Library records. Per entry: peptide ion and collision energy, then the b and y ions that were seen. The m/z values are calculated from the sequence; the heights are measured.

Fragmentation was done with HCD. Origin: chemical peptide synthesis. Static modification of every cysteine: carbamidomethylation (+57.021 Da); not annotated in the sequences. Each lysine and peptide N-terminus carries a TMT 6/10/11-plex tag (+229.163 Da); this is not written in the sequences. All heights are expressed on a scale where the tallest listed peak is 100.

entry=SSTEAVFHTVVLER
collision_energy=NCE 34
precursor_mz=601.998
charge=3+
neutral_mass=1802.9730
ProductMz;height (%);Annotation
175.119;62;y1
304.162;3;y2
317.202;11;b1
404.234;3;b2
417.246;8;y3
427.248;14;y7(2+)
500.782;5;y8(2+)
505.282;9;b3
516.314;18;y4
544.782;10;b8(2+)
595.306;7;b9(2+)
615.382;35;y5
634.325;58;b4
644.840;3;b10(2+)
694.375;3;b11(2+)
705.362;100;b5
716.430;77;y6
804.430;70;b6
815.438;9;b13(2+)
853.489;37;y7
951.498;34;b7
1000.557;24;y8
1099.626;3;y9

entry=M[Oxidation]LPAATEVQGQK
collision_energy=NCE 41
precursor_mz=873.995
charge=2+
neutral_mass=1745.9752
ProductMz;height (%);Annotation
376.276;70;y1
377.206;100;b1
490.290;22;b2
504.334;27;y2
561.356;93;y3
587.342;1;b3
629.354;1;y10(2+)
658.380;5;b4
689.414;59;y4
729.417;5;b5
788.483;39;y5
830.464;2;b6
917.525;25;y6
959.507;4;b7
1018.573;20;y7
1058.575;1;b8
1089.610;18;y8
1160.647;9;y9
1186.634;2;b9
1257.700;44;y10
1370.784;8;y11

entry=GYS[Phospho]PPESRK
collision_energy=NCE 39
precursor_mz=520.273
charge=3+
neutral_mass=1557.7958
ProductMz;height (%);Annotation
287.192;6;b1
310.208;40;y3(2+)
374.729;1;y4(2+)
376.276;13;y1
423.256;7;y5(2+)
450.255;6;b2
471.782;100;y6(2+)
845.504;2;y5

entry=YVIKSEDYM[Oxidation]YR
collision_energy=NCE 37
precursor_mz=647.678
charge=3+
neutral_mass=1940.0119
ProductMz;height (%);Annotation
175.119;16;y1
338.182;6;y2
393.234;14;b1
481.826;7;b4(2+)
492.302;13;b2
525.342;3;b5(2+)
589.863;9;b6(2+)
605.386;7;b3
647.376;100;b7(2+)
648.281;4;y4
728.908;21;b8(2+)
802.426;6;b9(2+)

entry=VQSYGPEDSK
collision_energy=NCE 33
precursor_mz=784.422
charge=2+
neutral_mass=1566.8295
ProductMz;height (%);Annotation
329.239;52;b1
376.276;15;y1
402.719;3;y5(2+)
457.297;36;b2
463.308;100;y2
544.329;26;b3
578.335;15;y3
707.393;27;b4
764.414;23;b5
804.430;22;y5
861.467;36;b6
990.509;6;b7
1024.515;15;y7
1105.536;31;b8
1111.547;16;y8
1192.568;3;b9
1239.605;12;y9